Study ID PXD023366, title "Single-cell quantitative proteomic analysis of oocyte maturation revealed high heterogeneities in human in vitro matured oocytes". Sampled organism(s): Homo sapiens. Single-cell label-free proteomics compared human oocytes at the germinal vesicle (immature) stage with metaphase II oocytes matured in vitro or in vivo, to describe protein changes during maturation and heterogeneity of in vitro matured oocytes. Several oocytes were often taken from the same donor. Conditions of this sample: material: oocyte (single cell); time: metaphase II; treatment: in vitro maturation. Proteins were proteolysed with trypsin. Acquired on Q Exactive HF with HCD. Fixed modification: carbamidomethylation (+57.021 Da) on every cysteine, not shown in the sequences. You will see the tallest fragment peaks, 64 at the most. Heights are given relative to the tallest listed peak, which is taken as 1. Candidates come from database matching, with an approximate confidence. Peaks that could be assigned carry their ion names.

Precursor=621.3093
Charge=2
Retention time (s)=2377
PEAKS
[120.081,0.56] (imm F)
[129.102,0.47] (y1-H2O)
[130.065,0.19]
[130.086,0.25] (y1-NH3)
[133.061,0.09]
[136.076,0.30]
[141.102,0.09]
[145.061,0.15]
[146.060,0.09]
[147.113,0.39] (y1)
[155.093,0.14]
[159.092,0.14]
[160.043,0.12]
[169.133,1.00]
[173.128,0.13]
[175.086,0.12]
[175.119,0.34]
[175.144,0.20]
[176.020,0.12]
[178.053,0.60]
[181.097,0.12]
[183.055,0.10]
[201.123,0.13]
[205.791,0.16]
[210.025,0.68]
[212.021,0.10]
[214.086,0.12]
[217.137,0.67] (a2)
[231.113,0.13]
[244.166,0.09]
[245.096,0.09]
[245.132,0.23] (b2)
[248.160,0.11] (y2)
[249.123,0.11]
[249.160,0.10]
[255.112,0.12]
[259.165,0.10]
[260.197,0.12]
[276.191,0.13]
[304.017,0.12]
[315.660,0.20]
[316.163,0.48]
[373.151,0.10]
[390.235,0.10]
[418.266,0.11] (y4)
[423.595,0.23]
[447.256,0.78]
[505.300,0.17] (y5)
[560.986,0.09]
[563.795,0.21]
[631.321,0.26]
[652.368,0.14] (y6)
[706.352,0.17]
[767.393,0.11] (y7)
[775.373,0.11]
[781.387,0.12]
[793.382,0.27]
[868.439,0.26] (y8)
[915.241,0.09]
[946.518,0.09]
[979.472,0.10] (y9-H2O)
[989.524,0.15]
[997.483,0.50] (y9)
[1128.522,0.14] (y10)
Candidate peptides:
1) LMETDFSGLTK	0.99
Calculated monoisotopic mass: 1240.6009 Da; Precursor mass error: +2.5 ppm; Explained intensity: 30%; Cleavages seen: 9 of 10; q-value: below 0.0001; Measured neutral mass: 1240.604 Da; Order not shown by the fragments: G8-L9